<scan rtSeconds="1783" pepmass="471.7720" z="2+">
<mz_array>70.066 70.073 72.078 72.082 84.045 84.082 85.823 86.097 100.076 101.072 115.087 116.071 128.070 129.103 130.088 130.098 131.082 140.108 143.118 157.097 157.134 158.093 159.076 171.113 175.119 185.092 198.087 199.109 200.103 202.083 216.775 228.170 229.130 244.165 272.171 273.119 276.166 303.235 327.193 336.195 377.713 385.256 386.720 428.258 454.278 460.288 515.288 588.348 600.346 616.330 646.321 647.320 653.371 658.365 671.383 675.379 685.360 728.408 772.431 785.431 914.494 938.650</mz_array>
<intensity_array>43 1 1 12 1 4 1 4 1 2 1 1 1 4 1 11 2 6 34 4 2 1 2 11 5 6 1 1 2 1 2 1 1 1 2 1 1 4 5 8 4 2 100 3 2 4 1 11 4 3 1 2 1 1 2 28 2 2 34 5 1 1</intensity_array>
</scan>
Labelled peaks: 276.166 (y2 +RT) | 460.288 (y3 +K[Propionyl]) | 588.348 (y4 +Q) | 675.379 (y5 +S) | 772.431 (y6 +P) | 386.720 (y6²⁺) | 171.113 (b2 +AV) | 377.713 (y6-H2O²⁺) | 143.118 (a2) | 157.097 (int. PS-CO) | 185.092 (int. PS) | 653.371 (int. PSQK[Propionyl]R) | 70.066 (immonium P) | 72.082 (immonium V) | 84.045 (immonium Q-NH3) | 101.072 (immonium Q)
Possible identities: {"AVPSQK[Propionyl]RT": 0.90}
PTMs: propionylation on K6
Monoisotopic mass: 941.5294 Da
Precursor error: +0.0 ppm
Protein's organism: Homo sapiens
Observed mass: 941.529 Da

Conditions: Organism: Homo sapiens. Conditions of this sample: strain: U2OS; material: cells (histone gel bands from total extract). Peptides were generated by digestion with trypsin. How were the spectra acquired? On Q Exactive HF, using HCD.